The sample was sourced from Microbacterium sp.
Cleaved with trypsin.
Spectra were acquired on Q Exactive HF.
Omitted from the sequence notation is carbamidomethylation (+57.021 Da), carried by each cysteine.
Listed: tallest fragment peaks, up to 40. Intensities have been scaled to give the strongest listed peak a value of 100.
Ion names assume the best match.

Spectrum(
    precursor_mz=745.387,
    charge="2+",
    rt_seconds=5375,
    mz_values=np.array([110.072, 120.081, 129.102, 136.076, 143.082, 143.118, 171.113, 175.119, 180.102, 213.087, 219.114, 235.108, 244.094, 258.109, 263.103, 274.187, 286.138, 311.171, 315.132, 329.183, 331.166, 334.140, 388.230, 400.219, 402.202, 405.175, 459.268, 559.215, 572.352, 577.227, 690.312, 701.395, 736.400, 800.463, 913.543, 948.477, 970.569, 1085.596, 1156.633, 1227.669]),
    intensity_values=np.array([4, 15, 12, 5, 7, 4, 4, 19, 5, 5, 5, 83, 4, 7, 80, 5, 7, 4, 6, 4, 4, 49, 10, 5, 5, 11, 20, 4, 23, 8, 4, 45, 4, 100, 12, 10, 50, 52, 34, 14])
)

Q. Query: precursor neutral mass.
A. Neutral mass = 2 × (m/z − 1.00728) = 1488.759 Da.

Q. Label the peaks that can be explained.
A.
* 175.119 = y_1
* 274.187 = y_2
* 388.230 = y_3
* 459.268 = y_4
* 572.352 = y_5
* 701.395 = y_6
* 800.463 = y_7
* 913.543 = y_8
* 970.569 = y_9
* 1085.596 = y_10
* 1156.633 = y_11
* 1227.669 = y_12
* 263.103 = b_2
* 334.140 = b_3
* 405.175 = b_4
* 577.227 = b_6
* 690.312 = b_7
* 559.215 = b_6-H2O
* 235.108 = a_2
* 143.082 = AA internal
* 143.118 = GI-CO internal
* 171.113 = GI internal
* 219.114 = FA internal
* 244.094 = ADG internal
* 258.109 = AAD internal
* 286.138 = DGI internal
* 315.132 = AADG internal
* 120.081 = immonium F

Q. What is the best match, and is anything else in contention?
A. DFAADGIVEIANVR
Reliability: high

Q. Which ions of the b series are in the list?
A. b2, b3, b4, b6 and b7.

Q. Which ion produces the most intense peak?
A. The m/z 800.463 peak is y_7, meaning the last 7 residues (VEIANVR), charge 1+.